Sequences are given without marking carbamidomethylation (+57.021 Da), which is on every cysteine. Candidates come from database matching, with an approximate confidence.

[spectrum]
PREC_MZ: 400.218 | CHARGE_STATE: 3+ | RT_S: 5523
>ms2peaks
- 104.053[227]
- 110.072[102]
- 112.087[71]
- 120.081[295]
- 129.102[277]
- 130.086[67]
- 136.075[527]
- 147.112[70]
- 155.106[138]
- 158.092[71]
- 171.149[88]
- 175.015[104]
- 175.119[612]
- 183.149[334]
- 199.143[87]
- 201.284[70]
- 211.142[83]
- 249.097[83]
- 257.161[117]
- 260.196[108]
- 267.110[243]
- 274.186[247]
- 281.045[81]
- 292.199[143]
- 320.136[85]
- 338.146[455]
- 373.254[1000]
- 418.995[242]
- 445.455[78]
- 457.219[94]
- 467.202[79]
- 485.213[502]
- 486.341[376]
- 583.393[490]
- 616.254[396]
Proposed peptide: EHAFMPIVVR
Confidence: 99%
Modified residues: none
Monoisotopic mass: 1197.6328 Da
Backbone bonds with an ion: 8 of 9
Labelled peaks:
ion	m/z
y3	373.254
y1	175.119
b4	485.213
y5	583.393
b3	338.146
b5	616.254
y4	486.341
internal PI-CO	183.149
immonium F	120.081
y2	274.186
b2	267.110
immonium M	104.053
y5²⁺	292.199
y2-NH3	257.161
immonium H	110.072
a4	457.219
internal VV-CO	171.149
internal VV	199.143
b3-H2O	320.136
b2-H2O	249.097
internal PI	211.142
b4-H2O	467.202
immonium R-NH3	112.087
y1-NH3	158.092

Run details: The enzyme used for digestion was trypsin. Fragmentation was carried out by HCD, with Q Exactive HF as the instrument.